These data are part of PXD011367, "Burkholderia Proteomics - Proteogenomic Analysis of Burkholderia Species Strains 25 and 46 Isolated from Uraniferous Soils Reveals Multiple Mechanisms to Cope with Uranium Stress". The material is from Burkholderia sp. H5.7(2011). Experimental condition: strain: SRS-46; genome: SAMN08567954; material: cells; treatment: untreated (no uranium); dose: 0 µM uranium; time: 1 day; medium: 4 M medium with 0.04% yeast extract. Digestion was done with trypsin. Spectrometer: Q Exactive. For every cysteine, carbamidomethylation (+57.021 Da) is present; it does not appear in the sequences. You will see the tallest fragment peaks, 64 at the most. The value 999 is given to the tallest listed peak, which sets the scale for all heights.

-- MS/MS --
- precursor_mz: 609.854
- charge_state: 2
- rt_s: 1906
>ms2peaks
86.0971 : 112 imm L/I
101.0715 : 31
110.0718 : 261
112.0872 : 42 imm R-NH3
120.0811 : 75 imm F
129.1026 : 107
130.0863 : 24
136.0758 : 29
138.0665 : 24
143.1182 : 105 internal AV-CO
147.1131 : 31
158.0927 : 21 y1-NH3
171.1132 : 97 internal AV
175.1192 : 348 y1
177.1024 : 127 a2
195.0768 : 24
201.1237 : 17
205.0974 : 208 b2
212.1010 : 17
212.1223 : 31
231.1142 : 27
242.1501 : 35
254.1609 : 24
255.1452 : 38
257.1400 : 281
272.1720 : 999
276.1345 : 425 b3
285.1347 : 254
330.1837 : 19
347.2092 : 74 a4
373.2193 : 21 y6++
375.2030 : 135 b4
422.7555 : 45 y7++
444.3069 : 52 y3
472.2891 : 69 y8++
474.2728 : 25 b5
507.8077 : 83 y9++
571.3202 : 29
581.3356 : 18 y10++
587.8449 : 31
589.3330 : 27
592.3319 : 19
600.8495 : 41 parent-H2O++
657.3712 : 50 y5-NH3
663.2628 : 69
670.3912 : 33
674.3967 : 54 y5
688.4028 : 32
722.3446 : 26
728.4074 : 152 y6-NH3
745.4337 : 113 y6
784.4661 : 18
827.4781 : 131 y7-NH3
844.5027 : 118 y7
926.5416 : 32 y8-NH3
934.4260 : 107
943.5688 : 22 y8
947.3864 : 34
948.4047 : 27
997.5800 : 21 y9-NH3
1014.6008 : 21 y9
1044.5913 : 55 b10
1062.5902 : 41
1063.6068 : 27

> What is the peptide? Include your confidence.
1. GFAVVATEIRR, probability 0.99

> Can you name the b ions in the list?
b2, b3, b4, b5 and b10.

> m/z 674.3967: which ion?
m/z 674.3967, ion y5, the last 5 residues (TEIRR), charge 1+.